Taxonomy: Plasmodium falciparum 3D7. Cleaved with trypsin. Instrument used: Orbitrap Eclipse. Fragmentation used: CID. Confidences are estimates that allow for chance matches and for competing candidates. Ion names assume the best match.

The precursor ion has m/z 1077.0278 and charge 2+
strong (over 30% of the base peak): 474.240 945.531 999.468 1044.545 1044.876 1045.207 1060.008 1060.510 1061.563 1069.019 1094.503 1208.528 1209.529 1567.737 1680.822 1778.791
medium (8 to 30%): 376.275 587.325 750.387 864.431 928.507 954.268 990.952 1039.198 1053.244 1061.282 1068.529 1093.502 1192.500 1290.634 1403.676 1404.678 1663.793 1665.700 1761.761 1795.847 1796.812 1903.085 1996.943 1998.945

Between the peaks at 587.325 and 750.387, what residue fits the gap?
The step is 163.062; tyrosine (Y) has residue mass 163.063 and matches it.

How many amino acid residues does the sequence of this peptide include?
A total of 14 residues.

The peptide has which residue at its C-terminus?
Lysine, i.e. K.

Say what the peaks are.
376.275 -> y1, 474.240 -> b2, 587.325 -> b3, 750.387 -> b4, 864.431 -> b5, 928.507 -> y6-NH3, 945.531 -> y6, 1093.502 -> b7, 1094.503 -> b7 isotope, 1208.528 -> b8, 1209.529 -> b8 isotope, 1403.676 -> y10, 1404.678 -> y10 isotope

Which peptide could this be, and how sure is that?
- [TMT6plex]-EDIYNNDDNNNNIK[TMT6plex], probability 0.99

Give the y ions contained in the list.
y1, y6 and y10.

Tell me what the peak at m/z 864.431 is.
The ion observed at m/z 864.431 is b5. It represents the first 5 residues (EDIYN), charge 1+.

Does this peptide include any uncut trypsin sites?
There are none.